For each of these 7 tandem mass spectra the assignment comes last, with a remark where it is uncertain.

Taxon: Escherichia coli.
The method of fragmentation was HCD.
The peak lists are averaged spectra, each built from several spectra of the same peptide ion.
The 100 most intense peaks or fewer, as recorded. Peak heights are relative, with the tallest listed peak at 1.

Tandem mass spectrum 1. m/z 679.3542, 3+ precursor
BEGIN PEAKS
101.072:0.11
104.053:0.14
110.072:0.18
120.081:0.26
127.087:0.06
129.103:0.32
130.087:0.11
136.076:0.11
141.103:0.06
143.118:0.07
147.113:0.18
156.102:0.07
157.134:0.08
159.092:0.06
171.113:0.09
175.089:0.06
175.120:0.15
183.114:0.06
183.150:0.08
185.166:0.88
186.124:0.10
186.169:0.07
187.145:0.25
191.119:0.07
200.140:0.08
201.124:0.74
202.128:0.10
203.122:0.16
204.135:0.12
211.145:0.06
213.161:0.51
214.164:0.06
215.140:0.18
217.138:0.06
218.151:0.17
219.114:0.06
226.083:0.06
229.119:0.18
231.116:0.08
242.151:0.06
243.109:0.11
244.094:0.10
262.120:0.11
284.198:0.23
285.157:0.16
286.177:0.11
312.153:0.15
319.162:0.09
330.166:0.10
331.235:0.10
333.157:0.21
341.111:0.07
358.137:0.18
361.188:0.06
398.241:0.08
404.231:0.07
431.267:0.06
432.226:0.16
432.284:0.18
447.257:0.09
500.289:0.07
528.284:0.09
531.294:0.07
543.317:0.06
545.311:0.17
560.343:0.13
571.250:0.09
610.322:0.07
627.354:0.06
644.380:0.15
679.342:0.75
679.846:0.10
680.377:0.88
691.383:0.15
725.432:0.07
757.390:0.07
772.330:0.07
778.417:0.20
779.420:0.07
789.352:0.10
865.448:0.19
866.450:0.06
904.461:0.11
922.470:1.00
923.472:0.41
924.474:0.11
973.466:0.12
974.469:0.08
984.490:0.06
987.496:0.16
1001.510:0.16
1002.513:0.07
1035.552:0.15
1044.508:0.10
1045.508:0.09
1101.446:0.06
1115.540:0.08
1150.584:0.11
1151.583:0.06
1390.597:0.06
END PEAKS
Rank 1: VIAFNVNQDIGSSMQTLAK (0.99)
Molecular formula: C88H146N24O29S
Calculated monoisotopic mass: 2035.0408 Da
What each peak is: 101.072 Imm-Q; 104.053 Imm-M; 120.081 Imm-F; 129.103 y1-H2O; 130.087 y1-NH3; 143.118 internal-IG-CO; 147.113 y1; 171.113 internal-IG; 185.166 a2; 186.169 a2 M+1; 187.145 internal-TL-CO; 191.119 internal-AF-CO; 200.140 y2-H2O; 201.124 y2-NH3; 202.128 y2-NH3 M+1; 213.161 b2; 214.164 b2 M+1; 215.140 internal-TL; 218.151 y2; 219.114 internal-AF; 229.119 internal-DI; 243.109 internal-NQ; 244.094 internal-QD; 262.120 internal-FN; 284.198 b3; 286.177 internal-TLA; 331.235 y3; 333.157 internal-AFN; 358.137 internal-NQD; 361.188 internal-FNV; 431.267 b4; 432.226 internal-AFNV; 432.284 y4; 528.284 b5-NH3; 543.317 y5-NH3; 545.311 b5; 560.343 y5; 627.354 b6-NH3; 644.380 b6; 691.383 y6; 778.417 y7; 779.420 y7 M+1; 865.448 y8; 866.450 y8 M+1; 904.461 y9-H2O; 922.470 y9; 923.472 y9 M+1; 924.474 y9 M+2; 984.490 b9-NH3; 1001.510 b9; 1002.513 b9 M+1; 1035.552 y10; 1150.584 y11; 1151.583 y11 M+1

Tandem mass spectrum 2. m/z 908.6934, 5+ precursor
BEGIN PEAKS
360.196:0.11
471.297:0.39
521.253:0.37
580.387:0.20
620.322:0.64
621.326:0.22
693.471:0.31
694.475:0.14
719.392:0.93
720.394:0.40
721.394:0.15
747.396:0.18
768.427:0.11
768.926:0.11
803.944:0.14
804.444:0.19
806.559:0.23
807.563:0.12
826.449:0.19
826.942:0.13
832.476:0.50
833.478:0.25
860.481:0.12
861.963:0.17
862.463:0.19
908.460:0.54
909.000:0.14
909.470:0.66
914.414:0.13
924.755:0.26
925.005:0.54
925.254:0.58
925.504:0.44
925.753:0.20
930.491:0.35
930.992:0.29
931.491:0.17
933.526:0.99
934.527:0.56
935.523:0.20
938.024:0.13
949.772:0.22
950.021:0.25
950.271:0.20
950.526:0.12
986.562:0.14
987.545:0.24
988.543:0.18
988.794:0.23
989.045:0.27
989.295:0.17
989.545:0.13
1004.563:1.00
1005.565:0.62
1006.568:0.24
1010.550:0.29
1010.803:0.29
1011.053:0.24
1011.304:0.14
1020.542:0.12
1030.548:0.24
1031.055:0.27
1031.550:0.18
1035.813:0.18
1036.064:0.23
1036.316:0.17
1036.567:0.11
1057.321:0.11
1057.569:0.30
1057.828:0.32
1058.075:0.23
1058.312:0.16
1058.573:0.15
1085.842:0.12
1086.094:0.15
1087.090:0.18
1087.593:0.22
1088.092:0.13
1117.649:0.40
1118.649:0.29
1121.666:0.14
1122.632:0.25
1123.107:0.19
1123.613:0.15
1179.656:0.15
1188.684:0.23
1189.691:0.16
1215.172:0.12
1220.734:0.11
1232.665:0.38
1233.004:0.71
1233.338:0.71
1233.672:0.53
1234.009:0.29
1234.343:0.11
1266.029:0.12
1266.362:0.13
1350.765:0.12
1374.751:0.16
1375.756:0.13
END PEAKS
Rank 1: VTLSTSGVVPALDKLGDMIDVALAISLHAPNDEIRDEIVPINK (0.90)
Molecular formula: C200H336N52O65S
Calculated monoisotopic mass: 4538.4306 Da
What each peak is: 471.297 y4; 826.449 y14²⁺; 826.942 y14²⁺ M+1; 861.963 y15²⁺; 862.463 y15²⁺ M+1; 930.491 y16²⁺; 930.992 y16²⁺ M+1; 931.491 y16²⁺ M+2; 1030.548 y18²⁺; 1031.055 y18²⁺ M+1; 1031.550 y18²⁺ M+2; 1087.090 y19²⁺; 1087.593 y19²⁺ M+1; 1088.092 y19²⁺ M+2; 1122.632 y20²⁺; 1232.665 y34³⁺; 1233.004 y34³⁺ M+1; 1233.338 y34³⁺ M+2; 1233.672 y34³⁺ M+3; 1350.765 b14-H2O

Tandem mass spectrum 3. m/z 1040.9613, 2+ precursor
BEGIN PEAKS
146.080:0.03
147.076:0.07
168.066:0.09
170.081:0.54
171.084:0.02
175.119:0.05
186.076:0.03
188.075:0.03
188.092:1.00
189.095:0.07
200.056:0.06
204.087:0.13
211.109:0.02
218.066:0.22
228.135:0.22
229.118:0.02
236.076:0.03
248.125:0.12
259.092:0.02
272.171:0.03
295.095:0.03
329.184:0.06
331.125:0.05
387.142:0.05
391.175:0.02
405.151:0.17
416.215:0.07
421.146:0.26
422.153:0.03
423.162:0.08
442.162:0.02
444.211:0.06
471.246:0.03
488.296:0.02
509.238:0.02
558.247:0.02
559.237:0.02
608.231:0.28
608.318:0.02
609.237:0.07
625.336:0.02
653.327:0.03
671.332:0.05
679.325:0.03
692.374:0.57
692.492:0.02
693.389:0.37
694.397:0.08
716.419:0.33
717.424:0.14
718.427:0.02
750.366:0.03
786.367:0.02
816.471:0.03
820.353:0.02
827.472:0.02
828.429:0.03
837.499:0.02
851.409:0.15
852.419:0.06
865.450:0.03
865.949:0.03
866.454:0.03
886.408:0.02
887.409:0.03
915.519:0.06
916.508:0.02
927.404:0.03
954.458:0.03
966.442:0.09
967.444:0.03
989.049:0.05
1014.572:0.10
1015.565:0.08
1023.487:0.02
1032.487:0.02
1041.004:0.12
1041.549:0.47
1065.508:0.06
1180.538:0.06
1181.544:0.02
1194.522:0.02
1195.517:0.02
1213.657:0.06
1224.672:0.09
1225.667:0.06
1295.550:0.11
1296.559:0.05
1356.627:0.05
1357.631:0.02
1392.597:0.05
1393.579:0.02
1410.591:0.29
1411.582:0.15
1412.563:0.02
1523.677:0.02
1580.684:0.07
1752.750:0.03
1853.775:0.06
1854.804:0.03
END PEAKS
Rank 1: VQTGDGIN(deam)N(deam)DVDTKTDGTTQ (0.99)
Molecular formula: C82H133N23O40
Calculated monoisotopic mass: 2079.9080 Da
What each peak is: 147.076 y1; 211.109 b2-NH3; 228.135 b2; 248.125 y2; 329.184 b3; 331.125 internal-TGDG; 558.247 b6; 653.327 b7-H2O; 671.332 b7; 750.366 y7; 786.367 b8; 851.409 y8; 852.419 y8 M+1; 927.404 y18²⁺; 966.442 y9; 967.444 y9 M+1; 1065.508 y10; 1180.538 y11; 1181.544 y11 M+1; 1295.550 y12; 1296.559 y12 M+1; 1392.597 y13-H2O; 1393.579 y13-NH3; 1410.591 y13; 1411.582 y13 M+1; 1412.563 y13 M+2; 1523.677 y14; 1580.684 y15; 1752.750 y17; 1853.775 y18; 1854.804 y18 M+1

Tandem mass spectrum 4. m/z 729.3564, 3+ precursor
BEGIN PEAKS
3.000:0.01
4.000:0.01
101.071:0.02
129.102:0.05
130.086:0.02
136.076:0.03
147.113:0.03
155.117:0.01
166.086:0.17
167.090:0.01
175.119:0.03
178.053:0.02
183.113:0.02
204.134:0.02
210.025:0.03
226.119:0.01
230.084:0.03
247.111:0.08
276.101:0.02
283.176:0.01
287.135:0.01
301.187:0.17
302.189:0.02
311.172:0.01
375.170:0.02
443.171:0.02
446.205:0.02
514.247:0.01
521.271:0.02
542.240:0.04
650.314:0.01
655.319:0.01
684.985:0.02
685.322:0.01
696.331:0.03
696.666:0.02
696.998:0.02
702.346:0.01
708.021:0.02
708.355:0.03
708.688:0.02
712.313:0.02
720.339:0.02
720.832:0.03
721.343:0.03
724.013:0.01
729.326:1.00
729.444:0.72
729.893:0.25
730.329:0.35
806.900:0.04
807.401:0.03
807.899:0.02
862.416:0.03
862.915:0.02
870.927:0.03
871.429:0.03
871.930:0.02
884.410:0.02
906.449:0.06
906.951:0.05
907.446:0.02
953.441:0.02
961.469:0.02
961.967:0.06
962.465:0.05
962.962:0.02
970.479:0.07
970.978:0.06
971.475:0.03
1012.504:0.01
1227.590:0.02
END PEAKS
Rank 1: VM(ox)QAQGSQLTNKYAEGYPGK (0.99)
Molecular formula: C94H148N26O32S
Calculated monoisotopic mass: 2185.0474 Da
What each peak is: 101.071 Imm-Q; 129.102 y1-H2O; 130.086 y1-NH3; 136.076 Imm-Y; 147.113 y1; 183.113 b2-CH4SO; 204.134 y2; 247.111 b2; 276.101 internal-M(ox)Q; 283.176 y3-H2O; 301.187 y3; 302.189 y3 M+1; 311.172 b3-CH4SO; 375.170 b3; 446.205 b4; 521.271 y5; 650.314 y6; 696.331 y19³⁺; 696.666 y19³⁺ M+1; 696.998 y19³⁺ M+2; 708.021 precursor-CH4SO³⁺; 708.355 precursor-CH4SO³⁺ M+1; 708.688 precursor-CH4SO³⁺ M+2; 721.343 y7; 806.900 y15²⁺; 807.401 y15²⁺ M+1; 807.899 y15²⁺ M+2; 862.416 y16-NH3²⁺; 862.915 y16-NH3²⁺ M+1; 870.927 y16²⁺; 871.429 y16²⁺ M+1; 871.930 y16²⁺ M+2; 884.410 y8; 906.449 y17²⁺; 906.951 y17²⁺ M+1; 907.446 y17²⁺ M+2; 961.469 y18-H2O²⁺; 961.967 y18-NH3²⁺; 962.465 y18-NH3²⁺ M+1; 962.962 y18-NH3²⁺ M+2; 970.479 y18²⁺; 970.978 y18²⁺ M+1; 971.475 y18²⁺ M+2; 1012.504 y9; 1227.590 y11

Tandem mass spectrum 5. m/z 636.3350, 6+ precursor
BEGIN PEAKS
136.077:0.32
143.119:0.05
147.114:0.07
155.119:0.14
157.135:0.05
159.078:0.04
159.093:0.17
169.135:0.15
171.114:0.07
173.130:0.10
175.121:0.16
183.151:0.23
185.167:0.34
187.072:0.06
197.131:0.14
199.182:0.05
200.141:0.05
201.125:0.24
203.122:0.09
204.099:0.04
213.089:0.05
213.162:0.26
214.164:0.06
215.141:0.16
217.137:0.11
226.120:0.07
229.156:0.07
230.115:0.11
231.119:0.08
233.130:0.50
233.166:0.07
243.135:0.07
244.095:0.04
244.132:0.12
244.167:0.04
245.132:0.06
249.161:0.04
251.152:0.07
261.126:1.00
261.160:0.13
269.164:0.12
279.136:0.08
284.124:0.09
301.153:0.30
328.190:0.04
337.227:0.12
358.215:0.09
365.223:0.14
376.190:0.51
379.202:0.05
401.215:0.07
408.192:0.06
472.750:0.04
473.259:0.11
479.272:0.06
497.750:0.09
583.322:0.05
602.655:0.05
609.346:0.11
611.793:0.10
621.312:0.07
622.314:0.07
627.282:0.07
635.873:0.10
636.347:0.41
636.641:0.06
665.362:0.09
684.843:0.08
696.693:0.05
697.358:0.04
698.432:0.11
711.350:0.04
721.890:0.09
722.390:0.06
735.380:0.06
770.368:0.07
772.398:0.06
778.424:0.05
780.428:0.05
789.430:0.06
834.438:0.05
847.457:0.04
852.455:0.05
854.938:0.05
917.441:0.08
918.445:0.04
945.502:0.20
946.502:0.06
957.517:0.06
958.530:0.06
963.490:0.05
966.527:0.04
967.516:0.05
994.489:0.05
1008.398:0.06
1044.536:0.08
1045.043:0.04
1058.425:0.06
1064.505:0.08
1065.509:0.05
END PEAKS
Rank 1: VELPGGRLDIAWKGPGHPLYMTGPAVHVYDGFIHL (0.60); or NGMFEAIINHESEQIRPLDNAYTDILNKAVKIR (0.05); or something unlisted (0.35)
More than one peptide fits the precursor and some of the fragments.
What each peak is for the leading candidate: 136.077 Imm-Y; 159.093 Imm-W; 201.125 a2; 251.152 y2-H2O; 269.164 y2; 473.259 y8-H2O²⁺; 479.272 b13³⁺; 665.362 b19³⁺; 945.502 y8-H2O; 946.502 y8-H2O M+1; 963.490 y8

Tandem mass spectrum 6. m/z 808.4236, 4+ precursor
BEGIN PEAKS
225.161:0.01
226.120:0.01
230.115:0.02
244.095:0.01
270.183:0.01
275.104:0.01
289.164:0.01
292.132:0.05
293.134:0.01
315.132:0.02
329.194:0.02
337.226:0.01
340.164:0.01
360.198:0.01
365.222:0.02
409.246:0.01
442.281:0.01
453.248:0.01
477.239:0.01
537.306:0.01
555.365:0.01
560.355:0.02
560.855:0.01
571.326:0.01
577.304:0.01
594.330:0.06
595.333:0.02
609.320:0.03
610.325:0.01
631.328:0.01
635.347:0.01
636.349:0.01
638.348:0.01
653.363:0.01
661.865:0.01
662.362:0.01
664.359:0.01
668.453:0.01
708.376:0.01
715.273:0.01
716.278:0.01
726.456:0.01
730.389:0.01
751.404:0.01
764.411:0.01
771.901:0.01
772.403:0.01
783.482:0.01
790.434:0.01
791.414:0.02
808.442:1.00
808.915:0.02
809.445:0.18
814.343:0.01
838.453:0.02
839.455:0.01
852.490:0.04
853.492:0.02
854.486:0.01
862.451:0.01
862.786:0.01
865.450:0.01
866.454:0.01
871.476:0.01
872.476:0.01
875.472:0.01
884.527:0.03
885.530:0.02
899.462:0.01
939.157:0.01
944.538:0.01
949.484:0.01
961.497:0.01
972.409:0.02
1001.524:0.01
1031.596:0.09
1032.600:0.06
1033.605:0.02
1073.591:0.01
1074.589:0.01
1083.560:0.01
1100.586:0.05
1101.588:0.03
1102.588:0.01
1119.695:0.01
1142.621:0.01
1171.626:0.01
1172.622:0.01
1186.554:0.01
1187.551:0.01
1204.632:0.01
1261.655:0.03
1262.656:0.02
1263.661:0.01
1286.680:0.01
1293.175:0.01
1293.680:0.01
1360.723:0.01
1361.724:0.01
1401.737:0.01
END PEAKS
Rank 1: VAVFTQGANAEAAKAAGAELVGMEDLAEQIKK (0.90)
Molecular formula: C140H232N38O47S
Calculated monoisotopic mass: 3229.6653 Da
What each peak is: 270.183 b3; 631.328 y11²⁺; 862.451 y26³⁺; 862.786 y26³⁺ M+1; 944.538 y8; 1073.591 y9; 1074.589 y9 M+1; 1204.632 y10; 1261.655 y11; 1262.656 y11 M+1; 1263.661 y11 M+2; 1293.175 y26²⁺; 1293.680 y26²⁺ M+1; 1360.723 y12; 1361.724 y12 M+1

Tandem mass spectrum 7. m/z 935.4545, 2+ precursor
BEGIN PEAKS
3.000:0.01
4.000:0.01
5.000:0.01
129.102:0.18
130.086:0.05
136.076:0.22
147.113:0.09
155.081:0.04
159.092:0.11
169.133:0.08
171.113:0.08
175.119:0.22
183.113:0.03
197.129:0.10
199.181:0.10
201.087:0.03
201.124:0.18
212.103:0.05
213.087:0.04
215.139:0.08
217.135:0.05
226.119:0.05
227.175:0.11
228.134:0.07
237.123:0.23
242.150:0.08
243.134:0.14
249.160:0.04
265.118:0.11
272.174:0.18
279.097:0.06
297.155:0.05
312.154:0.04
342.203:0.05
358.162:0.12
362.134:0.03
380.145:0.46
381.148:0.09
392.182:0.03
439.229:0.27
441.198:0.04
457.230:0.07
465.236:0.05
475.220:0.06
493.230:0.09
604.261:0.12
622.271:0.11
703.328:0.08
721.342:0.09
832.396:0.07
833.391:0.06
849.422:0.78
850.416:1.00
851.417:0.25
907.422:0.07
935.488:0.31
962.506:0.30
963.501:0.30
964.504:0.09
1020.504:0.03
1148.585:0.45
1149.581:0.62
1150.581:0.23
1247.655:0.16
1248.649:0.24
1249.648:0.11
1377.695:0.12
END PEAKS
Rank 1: TYDLEVWIPAQN(deam)TYR (0.99)
Molecular formula: C86H124N20O27
Calculated monoisotopic mass: 1868.8945 Da
What each peak is: 136.076 Imm-Y; 159.092 Imm-W; 175.119 y1; 215.139 internal-LE-CO; 237.123 a2; 243.134 internal-LE; 265.118 b2; 279.097 internal-YD; 297.155 internal-PAQ; 342.203 internal-LEV; 358.162 internal-DLE; 362.134 b3-H2O; 380.145 b3; 381.148 b3 M+1; 392.182 internal-YDL; 439.229 y3; 457.230 internal-DLEV; 465.236 a4; 475.220 b4-H2O; 493.230 b4; 604.261 b5-H2O; 622.271 b5; 703.328 b6-H2O; 721.342 b6; 832.396 y7-H2O; 833.391 y7-H2O M+1; 907.422 b7; 1020.504 b8; 1149.581 y9; 1150.581 y9 M+1; 1248.649 y10; 1249.648 y10 M+1